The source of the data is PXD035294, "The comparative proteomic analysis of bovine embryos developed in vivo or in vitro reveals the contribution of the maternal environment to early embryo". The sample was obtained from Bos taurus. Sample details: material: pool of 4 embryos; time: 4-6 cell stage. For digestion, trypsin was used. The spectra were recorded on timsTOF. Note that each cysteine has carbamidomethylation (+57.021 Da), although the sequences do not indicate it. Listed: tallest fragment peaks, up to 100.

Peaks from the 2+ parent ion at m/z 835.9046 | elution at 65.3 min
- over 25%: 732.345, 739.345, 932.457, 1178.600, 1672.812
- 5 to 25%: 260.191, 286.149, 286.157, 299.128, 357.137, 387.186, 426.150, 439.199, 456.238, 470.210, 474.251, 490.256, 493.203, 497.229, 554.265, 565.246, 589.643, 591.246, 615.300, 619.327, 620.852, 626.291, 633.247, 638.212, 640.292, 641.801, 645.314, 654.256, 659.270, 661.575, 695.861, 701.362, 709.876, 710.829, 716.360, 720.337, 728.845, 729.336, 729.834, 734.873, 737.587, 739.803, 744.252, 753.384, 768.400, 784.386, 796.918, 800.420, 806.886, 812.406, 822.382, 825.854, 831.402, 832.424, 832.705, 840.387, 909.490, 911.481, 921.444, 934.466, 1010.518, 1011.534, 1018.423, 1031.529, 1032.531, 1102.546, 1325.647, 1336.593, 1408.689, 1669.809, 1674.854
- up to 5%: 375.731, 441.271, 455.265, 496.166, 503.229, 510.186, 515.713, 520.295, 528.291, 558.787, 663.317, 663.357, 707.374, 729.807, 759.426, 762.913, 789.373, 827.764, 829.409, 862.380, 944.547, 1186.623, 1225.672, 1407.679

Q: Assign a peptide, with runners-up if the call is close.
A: TLMM[Oxidation]FVTVSGNPTEK
Chance of being right: 0.95

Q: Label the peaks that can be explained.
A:
426.150	int. MM[Oxidation]F
456.238	y4-H2O
474.251	y4
493.203	b4
645.314	y6
663.317	y12(2+)
728.845	y13(2+)
732.345	y7
739.345	b6
822.382	b7-H2O
831.402	y8
840.387	b7
921.444	b8-H2O
932.457	y9
1031.529	y10
1178.600	y11
1325.647	y12

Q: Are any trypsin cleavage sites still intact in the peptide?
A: No.

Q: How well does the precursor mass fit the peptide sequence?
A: A theoretical m/z of 835.9100 puts the error at -6.5 ppm.